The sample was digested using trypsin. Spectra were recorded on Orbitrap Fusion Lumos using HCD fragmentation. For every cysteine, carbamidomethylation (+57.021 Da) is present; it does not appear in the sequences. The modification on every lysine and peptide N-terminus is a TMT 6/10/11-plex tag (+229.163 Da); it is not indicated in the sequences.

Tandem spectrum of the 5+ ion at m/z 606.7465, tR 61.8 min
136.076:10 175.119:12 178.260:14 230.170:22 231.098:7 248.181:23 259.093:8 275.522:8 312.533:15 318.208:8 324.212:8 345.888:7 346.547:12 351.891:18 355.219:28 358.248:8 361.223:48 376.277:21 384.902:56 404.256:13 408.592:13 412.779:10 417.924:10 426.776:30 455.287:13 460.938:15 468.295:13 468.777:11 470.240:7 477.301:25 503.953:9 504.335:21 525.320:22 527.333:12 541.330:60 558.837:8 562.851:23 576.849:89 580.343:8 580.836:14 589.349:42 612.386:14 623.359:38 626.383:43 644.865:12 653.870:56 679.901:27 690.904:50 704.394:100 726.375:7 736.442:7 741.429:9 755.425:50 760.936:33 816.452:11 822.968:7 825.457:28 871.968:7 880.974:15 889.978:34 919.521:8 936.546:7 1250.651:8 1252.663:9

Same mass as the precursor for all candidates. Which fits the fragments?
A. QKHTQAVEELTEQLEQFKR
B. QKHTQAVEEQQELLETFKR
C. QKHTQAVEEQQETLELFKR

Answer A: QKHTQAVEELTEQLEQFKR. The counts of b and y ions that match are 24 for A, 17 for B and 17 for C.

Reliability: 99%
Labelled peaks: {"175.119": "y1", "404.256": "y4(2+)", "936.546": "y5", "468.777": "y5(2+)", "525.320": "y6(2+)", "589.349": "y7(2+)", "653.870": "y8(2+)", "704.394": "y9(2+)", "760.936": "y10(2+)", "825.457": "y11(2+)", "889.978": "y12(2+)", "358.248": "b2(2+)", "426.776": "b3(2+)", "477.301": "b4(2+)", "541.330": "b5(2+)", "361.223": "b5(3+)", "576.849": "b6(2+)", "384.902": "b6(3+)", "626.383": "b7(2+)", "417.924": "b7(3+)", "690.904": "b8(2+)", "460.938": "b8(3+)", "755.425": "b9(2+)", "503.953": "b9(3+)", "919.521": "y5-17", "580.343": "y7-18(2+)", "580.836": "y7-17(2+)", "644.865": "y8-18(2+)", "816.452": "y11-18(2+)", "880.974": "y12-18(2+)", "468.295": "b4-18(2+)", "231.098": "internal TE", "259.093": "internal EE", "230.170": "tag ion"}